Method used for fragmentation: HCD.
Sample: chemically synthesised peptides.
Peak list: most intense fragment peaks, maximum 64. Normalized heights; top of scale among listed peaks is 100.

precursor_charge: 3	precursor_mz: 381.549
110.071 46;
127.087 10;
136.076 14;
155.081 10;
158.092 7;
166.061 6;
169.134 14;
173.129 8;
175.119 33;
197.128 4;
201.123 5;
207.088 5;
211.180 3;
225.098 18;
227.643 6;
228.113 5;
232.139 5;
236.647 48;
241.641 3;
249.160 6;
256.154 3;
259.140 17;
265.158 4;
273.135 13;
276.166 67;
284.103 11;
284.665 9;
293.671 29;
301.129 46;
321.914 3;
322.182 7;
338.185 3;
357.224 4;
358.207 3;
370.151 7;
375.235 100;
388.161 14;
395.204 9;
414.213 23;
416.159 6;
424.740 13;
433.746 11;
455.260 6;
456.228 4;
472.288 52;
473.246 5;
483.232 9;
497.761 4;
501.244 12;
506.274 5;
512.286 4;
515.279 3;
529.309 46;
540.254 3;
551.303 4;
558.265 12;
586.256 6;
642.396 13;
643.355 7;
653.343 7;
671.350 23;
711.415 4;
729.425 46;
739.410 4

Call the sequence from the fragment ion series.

For the precursor at m/z 381.549 in charge state 3+, the neutral mass is 1141.625 Da.

y ions: C-terminus first, starting mass water plus a proton (19.018):
y1 175.119: +156.101 = R
y2 276.166: +101.047 = T
y3 375.235: +99.069 = V
y4 472.288: +97.053 = P
y5 529.309: +57.021 = G
y6 642.396: +113.087 = L/I
y7 729.425: +87.029 = S
Difference between MH+ and the last y ion: 413.21 = a gap, left open

Beginning at a proton (1.007), read the b ions from the N-terminus:
b ion 414.213: +413.206 = a gap, left open
b ion 501.244: +87.031 = S
b ion 671.350: +170.106 = a gap consistent with A + V, or G + L/I

These steps get as far as {413.206}SLGPVTR, leaving the gaps open. Read L as L or I.

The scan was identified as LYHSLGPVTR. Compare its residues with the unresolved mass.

Gap 413.206 -> LYH (413.206)
Peptide mass: 1141.624 Da (calculated).

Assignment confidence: very strong
Matched peaks:
- immonium H, 110.071
- int(GP-CO), 127.087
- immonium Y, 136.076
- int(GP), 155.081
- y1-NH3, 158.092
- int(PV-CO), 169.134
- int(SL-CO), 173.129
- y1, 175.119
- int(PV), 197.128
- int(SL), 201.123
- int(HS-H2O), 207.088
- int(HS), 225.098
- y4-H2O 2+, 227.643
- y4 2+, 236.647
- a2, 249.160
- y5-H2O 2+, 256.154
- y5 2+, 265.158
- int(YH-CO), 273.135
- y2, 276.166
- int(YH), 301.129
- int(HSL), 338.185
- y3-H2O, 357.224
- y3-NH3, 358.207
- int(YHS-H2O), 370.151
- y3, 375.235
- int(YHS), 388.161
- int(HSLG), 395.204
- b3, 414.213
- y8-H2O 2+, 424.740
- y8 2+, 433.746
- y4-NH3, 455.260
- y4, 472.288
- b4-H2O, 483.232
- b4, 501.244
- y9-H2O 2+, 506.274
- y5-NH3, 512.286
- y9 2+, 515.279
- y5, 529.309
- y6, 642.396
- a6, 643.355
- b6-H2O, 653.343
- b6, 671.350
- y7-H2O, 711.415
- y7, 729.425